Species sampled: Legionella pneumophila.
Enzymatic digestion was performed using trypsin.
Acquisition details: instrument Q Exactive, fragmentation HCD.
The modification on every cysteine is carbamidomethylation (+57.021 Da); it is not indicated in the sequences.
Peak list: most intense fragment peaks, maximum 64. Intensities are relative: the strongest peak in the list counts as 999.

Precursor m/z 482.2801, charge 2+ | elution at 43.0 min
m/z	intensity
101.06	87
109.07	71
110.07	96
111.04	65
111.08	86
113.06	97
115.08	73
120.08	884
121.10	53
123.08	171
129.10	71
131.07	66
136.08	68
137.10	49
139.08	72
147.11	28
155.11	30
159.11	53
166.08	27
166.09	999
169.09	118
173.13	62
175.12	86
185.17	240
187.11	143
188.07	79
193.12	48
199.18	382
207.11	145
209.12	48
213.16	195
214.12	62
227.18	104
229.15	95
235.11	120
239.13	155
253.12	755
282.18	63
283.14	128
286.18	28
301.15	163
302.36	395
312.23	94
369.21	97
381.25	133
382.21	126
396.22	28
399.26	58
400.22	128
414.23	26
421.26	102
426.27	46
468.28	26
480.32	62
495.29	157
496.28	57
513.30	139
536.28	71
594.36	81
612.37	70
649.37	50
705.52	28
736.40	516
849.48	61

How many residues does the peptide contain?
It contains 9 residues.

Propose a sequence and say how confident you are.
LVVNSVVSF (confident, 99%)

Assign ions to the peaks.
y1 at 166.09, y2 at 253.12, b2 at 213.16, b3 at 312.23, b4 at 426.27, b5 at 513.30, b6 at 612.37, y2-H2O at 235.11, b5-H2O at 495.29, b5-NH3 at 496.28, b6-H2O at 594.36, a2 at 185.17, int(SV-CO) at 159.11, int(SV) at 187.11, int(VN) at 214.12, int(VNS-H2O) at 283.14, int(SVV) at 286.18, int(VNS) at 301.15, int(VVNS) at 400.22, immonium F at 120.08

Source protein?
ATP-binding cassette domain-containing protein (JBK99_10700, A0AAN2RPH7), residues 415 to 423 (not unique: other genes encoding it, 2).